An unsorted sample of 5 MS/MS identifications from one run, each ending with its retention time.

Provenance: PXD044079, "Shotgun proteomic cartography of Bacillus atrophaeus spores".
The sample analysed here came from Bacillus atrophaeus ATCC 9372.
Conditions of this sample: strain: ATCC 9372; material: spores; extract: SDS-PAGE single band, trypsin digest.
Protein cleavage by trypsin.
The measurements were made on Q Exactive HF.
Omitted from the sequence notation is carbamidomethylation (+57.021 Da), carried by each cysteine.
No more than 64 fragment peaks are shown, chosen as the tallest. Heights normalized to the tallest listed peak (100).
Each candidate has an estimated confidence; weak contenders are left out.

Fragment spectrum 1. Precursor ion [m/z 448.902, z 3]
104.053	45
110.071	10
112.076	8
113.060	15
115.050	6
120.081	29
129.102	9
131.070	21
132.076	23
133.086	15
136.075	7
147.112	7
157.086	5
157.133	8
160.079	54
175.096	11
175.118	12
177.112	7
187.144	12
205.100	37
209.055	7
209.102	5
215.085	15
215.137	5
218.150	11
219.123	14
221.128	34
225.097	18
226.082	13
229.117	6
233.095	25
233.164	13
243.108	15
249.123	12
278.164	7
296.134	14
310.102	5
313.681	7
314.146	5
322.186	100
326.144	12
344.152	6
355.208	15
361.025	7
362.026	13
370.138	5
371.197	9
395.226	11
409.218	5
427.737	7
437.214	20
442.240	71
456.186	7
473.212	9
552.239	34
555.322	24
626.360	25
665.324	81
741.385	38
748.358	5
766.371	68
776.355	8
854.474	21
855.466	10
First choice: NQTFLDAISHAK
Reliability: almost certain, 99%
Fragment annotation:
  110.071 immonium H
  120.081 immonium F
  129.102 y1-H2O+
  147.112 y1+
  218.150 y2+
  225.097 b2-H2O+
  226.082 b2-NH3+
  243.108 b2+
  278.164 y5++
  296.134 internal-SHA
  313.681 y6++
  326.144 b3-H2O+
  344.152 b3+
  355.208 y3+
  371.197 y7++
  409.218 internal-AISH
  427.737 y8++
  442.240 y4+
  473.212 b4-H2O+
  555.322 y5+
  626.360 y6+
  741.385 y7+
  854.474 y8+
tR = 75.6 min

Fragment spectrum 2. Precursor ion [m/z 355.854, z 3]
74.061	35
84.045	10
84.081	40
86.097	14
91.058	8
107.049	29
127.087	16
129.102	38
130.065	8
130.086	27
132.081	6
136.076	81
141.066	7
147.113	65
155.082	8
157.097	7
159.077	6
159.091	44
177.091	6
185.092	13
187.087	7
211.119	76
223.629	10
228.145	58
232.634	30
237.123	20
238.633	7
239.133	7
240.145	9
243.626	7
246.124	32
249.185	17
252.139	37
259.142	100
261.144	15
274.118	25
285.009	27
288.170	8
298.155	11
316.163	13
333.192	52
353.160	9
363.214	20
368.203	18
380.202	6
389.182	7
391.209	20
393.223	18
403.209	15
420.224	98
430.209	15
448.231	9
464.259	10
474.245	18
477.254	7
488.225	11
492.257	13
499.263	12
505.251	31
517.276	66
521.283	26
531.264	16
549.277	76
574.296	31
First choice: ARYTGPSWK
Reliability: almost certain, 99%
Fragment annotation:
  74.061 y1++
  84.081 immonium K-NH3
  127.087 internal-GP-CO
  129.102 y1-H2O+
  130.086 y1-NH3+
  136.076 immonium Y
  141.066 internal-TG-H2O
  147.113 y1+
  155.082 internal-GP
  157.097 internal-PS-CO
  159.077 internal-TG
  159.091 immonium W
  185.092 internal-PS
  211.119 b2-NH3+
  228.145 b2+
  246.124 internal-SW-CO
  259.142 y4++
  274.118 internal-SW
  316.163 y2-NH3+
  333.192 y2+
  363.214 a3+
  391.209 b3+
  420.224 y3+
  464.259 a4+
  474.245 b4-H2O+
  492.257 b4+
  499.263 y4-H2O+
  517.276 y4+
  521.283 a5+
  531.264 b5-H2O+
  549.277 b5+
  574.296 y5+
tR = 34.4 min

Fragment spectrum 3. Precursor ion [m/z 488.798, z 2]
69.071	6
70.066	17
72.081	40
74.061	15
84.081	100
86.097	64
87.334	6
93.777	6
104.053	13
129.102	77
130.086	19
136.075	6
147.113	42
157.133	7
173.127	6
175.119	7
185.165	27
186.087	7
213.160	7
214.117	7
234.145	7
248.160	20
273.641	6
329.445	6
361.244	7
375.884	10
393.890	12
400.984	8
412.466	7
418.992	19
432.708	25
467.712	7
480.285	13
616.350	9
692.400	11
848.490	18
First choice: KGVSIMITK
Reliability: almost certain, 99%
Fragment annotation:
  72.081 immonium V
  74.061 immonium T
  84.081 immonium K-NH3
  86.097 immonium L/I
  104.053 immonium M
  129.102 y1-H2O+
  130.086 y1-NH3+
  147.113 y1+
  248.160 y2+
  361.244 y3+
  480.285 parent-NH3++
  616.350 b6+
  692.400 y6+
  848.490 y8+
tR = 41.9 min

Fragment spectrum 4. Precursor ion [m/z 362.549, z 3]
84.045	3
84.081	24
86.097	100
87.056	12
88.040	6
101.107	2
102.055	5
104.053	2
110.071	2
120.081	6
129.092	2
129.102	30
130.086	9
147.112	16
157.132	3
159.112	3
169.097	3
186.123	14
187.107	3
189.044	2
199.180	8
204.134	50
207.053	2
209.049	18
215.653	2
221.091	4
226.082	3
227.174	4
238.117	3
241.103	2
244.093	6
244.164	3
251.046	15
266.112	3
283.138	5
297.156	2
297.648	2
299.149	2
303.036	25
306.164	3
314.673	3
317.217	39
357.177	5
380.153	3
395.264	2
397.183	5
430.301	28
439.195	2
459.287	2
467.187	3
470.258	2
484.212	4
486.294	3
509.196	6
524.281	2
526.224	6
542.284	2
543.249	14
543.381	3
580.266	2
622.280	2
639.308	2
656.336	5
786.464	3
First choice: NGKNELLLGK
Reliability: almost certain, 99%
Fragment annotation:
  84.045 immonium E-H2O
  84.081 immonium K-NH3
  86.097 immonium L/I
  87.056 a1+
  101.107 immonium K
  102.055 immonium E
  129.102 y1-H2O+
  130.086 y1-NH3+
  147.112 y1+
  159.112 y3++
  186.123 y2-H2O+
  187.107 y2-NH3+
  199.180 internal-LL-CO
  204.134 y2+
  215.653 y4++
  226.082 internal-NE-H2O
  227.174 internal-LL
  244.093 internal-NE
  283.138 b3-NH3+
  317.217 y3+
  357.177 internal-NEL
  397.183 b4-NH3+
  430.301 y4+
  470.258 b9++
  486.294 y9++
  526.224 b5-NH3+
  543.249 b5+
  543.381 y5+
  639.308 b6-NH3+
  656.336 b6+
  786.464 y7+
tR = 36.5 min

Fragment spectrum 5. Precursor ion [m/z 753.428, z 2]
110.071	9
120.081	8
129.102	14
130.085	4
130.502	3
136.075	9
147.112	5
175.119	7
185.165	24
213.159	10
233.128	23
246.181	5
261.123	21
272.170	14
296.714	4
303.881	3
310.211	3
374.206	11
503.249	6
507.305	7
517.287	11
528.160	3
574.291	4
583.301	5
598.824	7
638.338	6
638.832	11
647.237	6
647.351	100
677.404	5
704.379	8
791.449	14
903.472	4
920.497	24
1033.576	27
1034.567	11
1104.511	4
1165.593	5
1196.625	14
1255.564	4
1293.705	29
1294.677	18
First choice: VLPYLENGIGFRK
Reliability: almost certain, 99%
Fragment annotation:
  120.081 immonium F
  129.102 y1-H2O+
  130.085 y1-NH3+
  136.075 immonium Y
  147.112 y1+
  185.165 a2+
  213.159 b2+
  233.128 internal-PY-CO
  261.123 internal-PY
  310.211 b3+
  374.206 internal-LPY
  503.249 internal-PYLE
  507.305 y4+
  517.287 y9++
  598.824 y10++
  638.338 y11-H2O++
  638.832 y11-NH3++
  647.351 y11++
  677.404 y6+
  791.449 y7+
  903.472 y8-NH3+
  920.497 y8+
  1033.576 y9+
  1196.625 y10+
  1293.705 y11+
tR = 85.4 min